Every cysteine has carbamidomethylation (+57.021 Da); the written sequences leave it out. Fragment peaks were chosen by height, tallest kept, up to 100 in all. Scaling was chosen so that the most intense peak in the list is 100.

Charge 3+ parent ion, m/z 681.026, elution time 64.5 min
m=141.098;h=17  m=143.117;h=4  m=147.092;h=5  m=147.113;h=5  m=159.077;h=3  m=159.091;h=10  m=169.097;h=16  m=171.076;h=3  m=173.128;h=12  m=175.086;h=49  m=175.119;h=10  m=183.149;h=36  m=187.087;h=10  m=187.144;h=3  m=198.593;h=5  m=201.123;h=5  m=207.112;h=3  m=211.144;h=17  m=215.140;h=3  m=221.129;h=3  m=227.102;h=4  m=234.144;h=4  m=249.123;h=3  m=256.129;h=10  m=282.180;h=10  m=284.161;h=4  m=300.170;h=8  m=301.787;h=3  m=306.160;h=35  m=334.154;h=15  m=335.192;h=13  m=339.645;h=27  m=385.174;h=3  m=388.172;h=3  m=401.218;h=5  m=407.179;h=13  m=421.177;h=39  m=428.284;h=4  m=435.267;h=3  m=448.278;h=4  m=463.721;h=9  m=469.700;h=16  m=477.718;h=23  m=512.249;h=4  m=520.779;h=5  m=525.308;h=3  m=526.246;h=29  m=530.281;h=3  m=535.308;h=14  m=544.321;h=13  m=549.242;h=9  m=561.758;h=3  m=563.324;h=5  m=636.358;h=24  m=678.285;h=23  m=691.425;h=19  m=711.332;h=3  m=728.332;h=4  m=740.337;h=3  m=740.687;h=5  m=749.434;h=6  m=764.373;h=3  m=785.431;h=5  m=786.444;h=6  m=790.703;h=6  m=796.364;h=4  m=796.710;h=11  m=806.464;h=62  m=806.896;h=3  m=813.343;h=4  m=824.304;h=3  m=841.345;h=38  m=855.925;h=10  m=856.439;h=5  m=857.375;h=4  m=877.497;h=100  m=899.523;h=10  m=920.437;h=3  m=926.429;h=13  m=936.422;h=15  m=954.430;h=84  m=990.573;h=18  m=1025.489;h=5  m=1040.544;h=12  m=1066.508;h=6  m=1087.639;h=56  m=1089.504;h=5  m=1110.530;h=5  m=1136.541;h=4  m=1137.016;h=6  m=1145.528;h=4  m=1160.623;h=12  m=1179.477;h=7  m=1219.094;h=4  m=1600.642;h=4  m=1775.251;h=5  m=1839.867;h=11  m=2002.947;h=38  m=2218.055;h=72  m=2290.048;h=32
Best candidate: PEANHEYLPIAGLTSLTSK 99%
Modified residues: none | Monoisotopic mass: 2040.0528 Da | Explained intensity: 53% | Bond coverage: 15 of 18 | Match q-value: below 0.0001 | Source protein: Aspartate aminotransferase (SMACR_01203, A0A8S8ZXZ0) | Neutral mass: 2040.056 Da | Order taken from the database: P1-E2, A3-H5
Ions assigned: y1 (147.11) | int(SL-28) (173.13) | int(LP-28) (183.15) | int(LT-28) (187.14) | int(SL) (201.12) | int(LP) (211.14) | int(LT) (215.14) | b2 (227.10) | y2 (234.14) | int(PIA) (282.18) | y3 (335.19) | b6^2 (339.65) | b7^2 (421.18) | y4 (448.28) | b8^2 (477.72) | b9^2 (526.25) | y5 (535.31) | y11^2 (544.32) | b5 (549.24) | y6 (636.36) | b6 (678.29) | y7 (749.43) | y8 (806.46) | b7 (841.35) | y9 (877.50) | a8 (926.43) | b8-18 (936.42) | b8 (954.43) | y10 (990.57) | y11 (1087.64)

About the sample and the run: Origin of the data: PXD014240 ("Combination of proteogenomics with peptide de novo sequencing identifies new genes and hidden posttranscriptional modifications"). Sampled organism(s): Sordaria macrospora. Sample conditions: strain: R19027 (wild type); genotype: wild type; genome: PRJNA391581; material: mycelium; time: 7 days; medium: BMM liquid medium; method: trypsin digestion, pH 8. The peptides result from digestion with trypsin.